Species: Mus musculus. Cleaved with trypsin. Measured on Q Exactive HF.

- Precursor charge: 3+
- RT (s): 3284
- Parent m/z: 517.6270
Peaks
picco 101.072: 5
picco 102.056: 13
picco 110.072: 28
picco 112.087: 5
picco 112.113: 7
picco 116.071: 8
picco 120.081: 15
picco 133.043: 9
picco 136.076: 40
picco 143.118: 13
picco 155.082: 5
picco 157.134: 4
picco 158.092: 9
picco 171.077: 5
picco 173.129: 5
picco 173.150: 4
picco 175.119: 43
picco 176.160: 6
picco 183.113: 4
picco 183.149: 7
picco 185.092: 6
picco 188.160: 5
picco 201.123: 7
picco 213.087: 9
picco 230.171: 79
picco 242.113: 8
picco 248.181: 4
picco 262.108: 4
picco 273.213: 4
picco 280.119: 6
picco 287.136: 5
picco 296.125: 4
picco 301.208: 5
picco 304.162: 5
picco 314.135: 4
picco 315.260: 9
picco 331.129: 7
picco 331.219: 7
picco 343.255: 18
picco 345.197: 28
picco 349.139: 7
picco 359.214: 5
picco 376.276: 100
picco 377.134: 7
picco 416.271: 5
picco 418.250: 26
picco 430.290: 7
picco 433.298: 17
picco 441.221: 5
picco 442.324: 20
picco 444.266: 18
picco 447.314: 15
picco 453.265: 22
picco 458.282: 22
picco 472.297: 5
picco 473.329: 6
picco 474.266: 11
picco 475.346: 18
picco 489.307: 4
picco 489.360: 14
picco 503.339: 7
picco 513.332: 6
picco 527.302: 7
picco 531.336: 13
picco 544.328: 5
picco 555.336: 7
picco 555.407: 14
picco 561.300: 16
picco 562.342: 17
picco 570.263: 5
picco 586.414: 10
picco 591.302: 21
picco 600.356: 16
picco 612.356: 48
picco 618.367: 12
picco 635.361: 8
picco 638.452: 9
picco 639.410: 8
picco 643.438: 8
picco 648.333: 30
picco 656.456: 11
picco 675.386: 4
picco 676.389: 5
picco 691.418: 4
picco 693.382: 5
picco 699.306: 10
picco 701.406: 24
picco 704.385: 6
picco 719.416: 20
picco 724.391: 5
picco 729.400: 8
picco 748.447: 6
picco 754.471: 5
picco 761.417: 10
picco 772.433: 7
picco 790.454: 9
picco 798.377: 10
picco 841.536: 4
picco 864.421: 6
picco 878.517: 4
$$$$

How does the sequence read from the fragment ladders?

A neutral mass of 1549.859 Da follows from the precursor at m/z 517.6270 with charge 3+.

We read the y series from the C-terminus, starting from water plus a proton (19.018):
y1 175.119: +156.101 = R
y2 304.162: +129.043 = E
y4 474.266: +170.104 = a gap that could be A + V, or G + L/I
y5 561.300: +87.034 = S
y6 648.333: +87.033 = S
y7 761.417: +113.084 = L/I
Intact peptide (MH+) less the final y ion: 789.45 = a stretch that the mass alone does not identify

b ions in order from the N-terminus, measured from a proton (1.007):
b1 331.219: +330.212 = T with the terminal +229.16
b2 418.250: +87.031 = S
b3 531.336: +113.086 = L/I
b4 618.367: +87.031 = S
b5 719.416: +101.049 = T
b6 790.454: +71.038 = A

These steps get as far as [TMT6plex]-TSLSTALSS{170.104}ER, leaving the gaps open. Each L may be isoleucine.

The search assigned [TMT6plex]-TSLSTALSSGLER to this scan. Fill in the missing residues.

170.104: GL, 170.106 by calculation
Whole peptide: calculated 1549.851 Da, measured 1549.859.

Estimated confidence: 99%
Annotation: 102.056 imm(E); 112.087 imm(R-NH3); 158.092 y(1)-NH3; 175.119 y(1); 230.171 intact tag; 287.136 y(2)-NH3; 304.162 y(2); 331.219 b(1); 418.250 b(2); 474.266 y(4); 503.339 a(3); 531.336 b(3); 561.300 y(5); 600.356 b(4)-H2O; 618.367 b(4); 648.333 y(6); 691.418 a(5); 701.406 b(5)-H2O; 719.416 b(5); 761.417 y(7); 790.454 b(6)